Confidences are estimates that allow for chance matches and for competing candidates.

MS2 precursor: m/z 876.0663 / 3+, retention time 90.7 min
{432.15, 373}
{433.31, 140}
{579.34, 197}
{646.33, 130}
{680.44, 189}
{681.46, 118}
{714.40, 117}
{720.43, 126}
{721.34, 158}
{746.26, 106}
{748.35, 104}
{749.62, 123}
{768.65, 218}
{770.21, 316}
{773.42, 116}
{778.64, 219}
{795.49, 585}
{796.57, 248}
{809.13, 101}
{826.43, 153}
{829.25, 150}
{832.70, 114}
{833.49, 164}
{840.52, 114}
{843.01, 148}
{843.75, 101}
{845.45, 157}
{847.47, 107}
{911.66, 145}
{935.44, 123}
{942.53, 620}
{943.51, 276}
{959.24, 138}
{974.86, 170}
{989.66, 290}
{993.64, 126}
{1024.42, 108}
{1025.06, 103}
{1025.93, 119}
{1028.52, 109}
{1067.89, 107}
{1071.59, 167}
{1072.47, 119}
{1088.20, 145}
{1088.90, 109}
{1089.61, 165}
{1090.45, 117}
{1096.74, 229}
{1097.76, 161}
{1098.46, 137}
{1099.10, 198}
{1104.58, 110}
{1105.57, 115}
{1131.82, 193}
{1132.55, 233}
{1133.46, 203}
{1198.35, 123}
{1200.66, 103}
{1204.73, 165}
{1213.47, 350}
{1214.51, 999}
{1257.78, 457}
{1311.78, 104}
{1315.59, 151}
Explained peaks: y4 (432.15), y5 (579.34), y6 (680.44), y7 (795.49), y8 (942.53), y9 (1071.59), y10 (1200.66), y11 (1315.59), y17^2+ (989.66), y19^2+ (1096.74), y21^2+ (1213.47), b7 (720.43), b12 (1311.78), b14^2+ (778.64), b15^2+ (843.01), b18^2+ (1024.42), y4 isotope (433.31), y7 isotope (796.57), y8 isotope (943.51), y9 isotope (1072.47)
Possible sequences:
- ISYADVAHPDELDEEFDTFPTSK	99%
PTMs: none
Monoisotopic mass: 2625.1759 Da
Mass error: +0.5 ppm
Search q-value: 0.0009
Precursor neutral mass: 2625.177 Da
Order not shown by the fragments: I1-S2, Y3-A4, D5-V6, H8-L12, P20-K23

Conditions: Organisms in this study: Triticum aestivum and [Pennisetum] glaucum subsp. monodii. Sample details: extract: total protein, SDS-PAGE pre-fractionated, in-gel tryptic digest. The digesting enzyme was trypsin. Fragmentation: CID; instrument: LTQ Orbitrap Elite. MS2 resolution: low (0.5 m/z tolerance).